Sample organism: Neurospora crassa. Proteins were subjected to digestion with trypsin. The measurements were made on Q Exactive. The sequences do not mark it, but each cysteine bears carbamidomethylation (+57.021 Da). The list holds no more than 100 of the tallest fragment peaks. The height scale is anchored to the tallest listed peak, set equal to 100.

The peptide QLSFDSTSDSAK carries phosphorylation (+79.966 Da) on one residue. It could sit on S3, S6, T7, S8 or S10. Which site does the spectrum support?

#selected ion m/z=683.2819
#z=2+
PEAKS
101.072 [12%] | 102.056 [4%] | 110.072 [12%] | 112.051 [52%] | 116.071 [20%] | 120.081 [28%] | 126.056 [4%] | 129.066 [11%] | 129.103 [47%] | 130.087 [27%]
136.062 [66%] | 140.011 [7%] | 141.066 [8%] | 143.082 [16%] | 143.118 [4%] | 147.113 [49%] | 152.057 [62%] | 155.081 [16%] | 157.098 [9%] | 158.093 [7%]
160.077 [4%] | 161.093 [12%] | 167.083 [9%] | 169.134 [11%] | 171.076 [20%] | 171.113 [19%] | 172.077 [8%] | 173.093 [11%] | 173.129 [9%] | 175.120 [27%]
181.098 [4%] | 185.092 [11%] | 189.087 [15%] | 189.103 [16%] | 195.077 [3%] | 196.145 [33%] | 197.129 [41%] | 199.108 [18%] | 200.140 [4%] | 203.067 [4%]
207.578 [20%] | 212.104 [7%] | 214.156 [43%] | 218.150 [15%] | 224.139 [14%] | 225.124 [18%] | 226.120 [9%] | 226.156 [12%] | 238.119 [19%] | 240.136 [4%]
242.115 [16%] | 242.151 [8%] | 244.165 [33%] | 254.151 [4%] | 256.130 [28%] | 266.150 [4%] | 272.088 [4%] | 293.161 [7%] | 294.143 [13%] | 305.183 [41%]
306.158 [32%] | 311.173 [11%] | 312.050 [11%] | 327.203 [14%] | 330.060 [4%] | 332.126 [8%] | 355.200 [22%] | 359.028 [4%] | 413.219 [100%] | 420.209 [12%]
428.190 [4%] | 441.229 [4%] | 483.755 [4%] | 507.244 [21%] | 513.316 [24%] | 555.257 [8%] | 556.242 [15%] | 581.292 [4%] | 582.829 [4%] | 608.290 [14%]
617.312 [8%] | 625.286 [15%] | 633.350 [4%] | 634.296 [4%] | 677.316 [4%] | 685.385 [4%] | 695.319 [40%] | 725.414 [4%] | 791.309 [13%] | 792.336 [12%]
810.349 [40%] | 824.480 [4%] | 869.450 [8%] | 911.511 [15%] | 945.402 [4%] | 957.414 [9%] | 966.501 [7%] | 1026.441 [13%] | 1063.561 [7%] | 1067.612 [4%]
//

The modification must be on S3, not on S6, to fit y7 at 695.319, y8 at 810.349 and y9 at 957.414. S3, not T7, is consistent with y6 at 608.290, y7 at 695.319 and y8 at 810.349. With the modification on S3 there is a fit to y5 at 507.244, y7 at 695.319 and y8 at 810.349; with it on S8 there is not. It sits on S3: QLS[Phospho]FDSTSDSAK.

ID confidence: 0.99
Ion assignments: 147.113 y1 | 218.150 y2 | 305.183 y3 | 420.209 y4 | 507.244 y5 | 608.290 y6 | 695.319 y7 | 810.349 y8 | 957.414 y9 | 242.151 b2 | 129.103 y1-18 | 130.087 y1-17 | 200.140 y2-18 | 677.316 y7-18 | 792.336 y8-18 | 1026.441 y10-98 | 224.139 b2-18 | 225.124 b2-17 | 311.173 b3-98 | 101.072 a1 | 214.156 a2 | 634.296 precursor-98^2 | 120.081 F immonium